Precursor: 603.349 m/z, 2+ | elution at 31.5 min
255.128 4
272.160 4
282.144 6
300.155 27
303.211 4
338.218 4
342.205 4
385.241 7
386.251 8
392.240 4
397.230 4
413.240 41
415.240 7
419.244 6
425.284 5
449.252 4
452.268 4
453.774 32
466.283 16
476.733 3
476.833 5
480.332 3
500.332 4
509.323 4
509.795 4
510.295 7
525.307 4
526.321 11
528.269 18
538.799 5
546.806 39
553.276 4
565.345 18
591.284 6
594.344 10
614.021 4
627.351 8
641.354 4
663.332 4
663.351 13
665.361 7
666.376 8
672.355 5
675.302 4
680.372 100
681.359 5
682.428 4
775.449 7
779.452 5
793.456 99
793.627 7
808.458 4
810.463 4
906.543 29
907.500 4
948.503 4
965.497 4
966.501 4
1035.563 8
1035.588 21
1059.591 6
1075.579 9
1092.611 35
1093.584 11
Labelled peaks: y2 = 303.211 | y3 = 466.283 | y4 = 565.345 | y5 = 680.372 | y6 = 793.456 | y6++ = 397.230 | y7 = 906.543 | y7++ = 453.774 | y8 = 1035.588 | y9 = 1092.611 | y9++ = 546.806 | b3 = 300.155 | b4 = 413.240 | b5 = 526.321 | b6 = 641.354 | b9 = 1059.591 | y3-NH3 = 449.252 | y5-NH3 = 663.351 | y6-H2O = 775.449 | y9-NH3 = 1075.579 | b3-H2O = 282.144 | a3 = 272.160 | p-H2O++ = 594.344 | int LLD = 342.205
Likeliest peptide: IGELLDVYRK, probability 99%
Modifications: none
Chemical formula: C55H92N14O16
Monoisotopic mass: 1204.6816 Da
Explained intensity: 71%
Cleavages seen: 9 of 9
From protein: DNA-directed RNA polymerase subunit beta (rpoB, Q57CP8)
Organism: Brucella abortus
Measured neutral mass: 1204.683 Da

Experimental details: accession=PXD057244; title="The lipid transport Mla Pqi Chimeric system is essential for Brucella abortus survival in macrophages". Organism: Brucella abortus. Recorded for this sample: material: cell lysate; extract: Strep-tag affinity pull-down of MpcA (MagStrep XT beads). Digestion was done with trypsin. The experiment used timsTOF Pro as its mass spectrometer.